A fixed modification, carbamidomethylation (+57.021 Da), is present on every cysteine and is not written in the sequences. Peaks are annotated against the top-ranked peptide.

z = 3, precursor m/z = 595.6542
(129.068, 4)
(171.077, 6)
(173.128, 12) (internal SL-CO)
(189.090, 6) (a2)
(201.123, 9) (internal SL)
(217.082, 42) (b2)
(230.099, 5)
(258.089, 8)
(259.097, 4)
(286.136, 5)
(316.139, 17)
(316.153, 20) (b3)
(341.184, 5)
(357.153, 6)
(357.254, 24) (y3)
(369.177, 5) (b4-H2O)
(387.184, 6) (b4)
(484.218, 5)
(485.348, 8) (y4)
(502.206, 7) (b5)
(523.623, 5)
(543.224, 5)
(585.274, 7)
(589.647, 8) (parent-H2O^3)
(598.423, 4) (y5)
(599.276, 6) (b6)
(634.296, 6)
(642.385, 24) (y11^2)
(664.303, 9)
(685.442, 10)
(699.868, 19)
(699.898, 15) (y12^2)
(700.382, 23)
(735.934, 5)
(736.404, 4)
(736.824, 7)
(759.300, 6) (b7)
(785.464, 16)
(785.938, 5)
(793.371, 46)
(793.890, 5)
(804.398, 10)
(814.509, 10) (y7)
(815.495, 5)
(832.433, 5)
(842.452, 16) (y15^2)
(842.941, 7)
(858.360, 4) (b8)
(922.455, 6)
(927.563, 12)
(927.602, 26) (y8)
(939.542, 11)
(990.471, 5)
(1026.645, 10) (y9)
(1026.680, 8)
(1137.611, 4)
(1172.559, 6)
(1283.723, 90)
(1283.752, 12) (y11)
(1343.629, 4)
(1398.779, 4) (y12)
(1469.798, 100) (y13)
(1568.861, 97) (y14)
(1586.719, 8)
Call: TDVADPCVLESLKPIK [secure, 99%]
Modified residues: only the fixed ones
Elemental formula: C78H133N19O26S
Bonds covered: 12 of 15
Protein's organism: Fasciola hepatica
Residues whose order the peaks leave open: E10-S11, P14-K16

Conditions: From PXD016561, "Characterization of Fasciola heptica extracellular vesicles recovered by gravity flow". Species of origin: Fasciola hepatica. The digestion used trypsin.